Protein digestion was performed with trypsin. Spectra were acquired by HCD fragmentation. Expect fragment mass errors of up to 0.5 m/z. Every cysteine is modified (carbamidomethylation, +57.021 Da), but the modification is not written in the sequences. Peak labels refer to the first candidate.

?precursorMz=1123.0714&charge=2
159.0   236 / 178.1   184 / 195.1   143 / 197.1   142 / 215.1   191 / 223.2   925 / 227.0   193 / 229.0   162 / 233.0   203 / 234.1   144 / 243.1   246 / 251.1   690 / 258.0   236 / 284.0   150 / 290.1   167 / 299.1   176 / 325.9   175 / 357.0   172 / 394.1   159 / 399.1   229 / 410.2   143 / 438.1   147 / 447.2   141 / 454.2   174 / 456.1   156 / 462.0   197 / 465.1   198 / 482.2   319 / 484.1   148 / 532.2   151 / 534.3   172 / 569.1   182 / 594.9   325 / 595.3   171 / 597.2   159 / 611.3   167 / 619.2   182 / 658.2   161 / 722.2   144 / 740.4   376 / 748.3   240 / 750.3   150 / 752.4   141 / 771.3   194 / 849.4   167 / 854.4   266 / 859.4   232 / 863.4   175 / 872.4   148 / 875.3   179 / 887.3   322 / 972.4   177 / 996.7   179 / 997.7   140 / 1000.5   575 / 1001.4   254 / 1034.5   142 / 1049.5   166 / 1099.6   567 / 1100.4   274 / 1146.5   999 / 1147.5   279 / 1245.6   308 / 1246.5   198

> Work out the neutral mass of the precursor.
2244.128 Da, where the mass equals 2 times (m/z − 1.00728).

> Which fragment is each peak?
534.3 y5, 748.3 y7, 863.4 y8, 1049.5 y9, 1146.5 y10, 1245.6 y11, 251.1 b2, 465.1 b4, 740.4 b6, 887.3 b7, 1000.5 b8, 1099.6 b9, 258.0 y2-NH3, 233.0 b2-H2O, 722.2 b6-H2O, 223.2 a2, 597.2 a5, 859.4 a7, 972.4 a8, 447.2 y4 or b4-H2O, 159.0 W immonium, 1001.4 b8 isotope, 1100.4 b9 isotope, 1147.5 y10 isotope, 1246.5 y11 isotope

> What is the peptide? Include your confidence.
HITLCDFIVPWDTLSATQK
Conf.: firm, 99%

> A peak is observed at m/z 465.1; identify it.
m/z 465.1 = b4; the first 4 residues (HITL), charge 1+.